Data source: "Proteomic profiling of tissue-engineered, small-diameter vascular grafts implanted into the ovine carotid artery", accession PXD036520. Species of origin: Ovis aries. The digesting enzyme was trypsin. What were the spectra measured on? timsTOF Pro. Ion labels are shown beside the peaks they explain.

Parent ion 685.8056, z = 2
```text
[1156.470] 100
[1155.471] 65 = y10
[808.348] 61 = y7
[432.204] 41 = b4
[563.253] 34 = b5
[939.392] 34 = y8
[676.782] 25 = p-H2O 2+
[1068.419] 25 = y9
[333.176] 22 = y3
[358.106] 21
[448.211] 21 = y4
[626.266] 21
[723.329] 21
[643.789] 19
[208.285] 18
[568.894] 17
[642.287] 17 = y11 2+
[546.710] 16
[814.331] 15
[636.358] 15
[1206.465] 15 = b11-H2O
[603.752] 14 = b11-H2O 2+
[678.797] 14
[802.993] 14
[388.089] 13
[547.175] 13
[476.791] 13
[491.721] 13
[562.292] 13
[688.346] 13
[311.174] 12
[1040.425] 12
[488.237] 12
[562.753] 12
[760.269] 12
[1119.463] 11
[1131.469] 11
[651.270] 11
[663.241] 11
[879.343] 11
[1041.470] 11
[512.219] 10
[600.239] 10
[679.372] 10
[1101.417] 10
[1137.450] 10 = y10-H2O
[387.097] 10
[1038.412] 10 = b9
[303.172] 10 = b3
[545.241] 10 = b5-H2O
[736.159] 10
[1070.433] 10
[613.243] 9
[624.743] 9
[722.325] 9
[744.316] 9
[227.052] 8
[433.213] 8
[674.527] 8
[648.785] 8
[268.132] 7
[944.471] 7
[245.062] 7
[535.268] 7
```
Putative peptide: SKSEMSC(+57.02)IDGEK
Match confidence: strong, 90%
Modifications: carbamidomethylation on C7
Formula: C53H91N15O23S2
Monoisotopic mass: 1369.5854 Da
Precursor error: +8.2 ppm
Share of listed intensity explained: 39%
Cleavages seen: 7 of 11
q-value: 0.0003
Residues the ladder does not order: S6-I8, G10-K12